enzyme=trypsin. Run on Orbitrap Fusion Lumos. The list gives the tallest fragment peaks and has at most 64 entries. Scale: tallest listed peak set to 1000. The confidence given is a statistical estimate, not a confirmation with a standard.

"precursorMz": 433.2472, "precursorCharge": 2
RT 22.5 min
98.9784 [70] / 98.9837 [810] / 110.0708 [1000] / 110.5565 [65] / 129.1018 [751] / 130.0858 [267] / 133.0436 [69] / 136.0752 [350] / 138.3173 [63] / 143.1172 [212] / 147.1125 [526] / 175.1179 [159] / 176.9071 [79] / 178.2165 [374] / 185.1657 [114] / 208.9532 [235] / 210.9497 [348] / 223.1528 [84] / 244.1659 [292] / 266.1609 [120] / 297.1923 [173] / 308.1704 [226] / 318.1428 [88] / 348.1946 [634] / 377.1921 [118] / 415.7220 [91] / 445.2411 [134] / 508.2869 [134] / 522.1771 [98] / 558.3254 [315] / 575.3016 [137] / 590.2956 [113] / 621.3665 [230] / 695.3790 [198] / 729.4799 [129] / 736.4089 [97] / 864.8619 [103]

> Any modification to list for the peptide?
No modification to report.

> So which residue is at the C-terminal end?
K (lysine).

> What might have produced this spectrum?
AVHISNPK
Reliability: 99%
Next best: nothing close

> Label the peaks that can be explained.
147.11 is y1; 244.17 is y2; 445.24 is y4; 558.33 is y5; 695.38 is y6; 348.19 is y6^2; 308.17 is b3; 508.29 is b5; 129.10 is y1-H2O; 130.09 is y1-NH3; 143.12 is a2; 110.07 is H immonium

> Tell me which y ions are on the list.
y1, y2, y4, y5 and y6.

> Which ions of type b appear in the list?
b3 and b5.

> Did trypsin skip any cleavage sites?
There are none.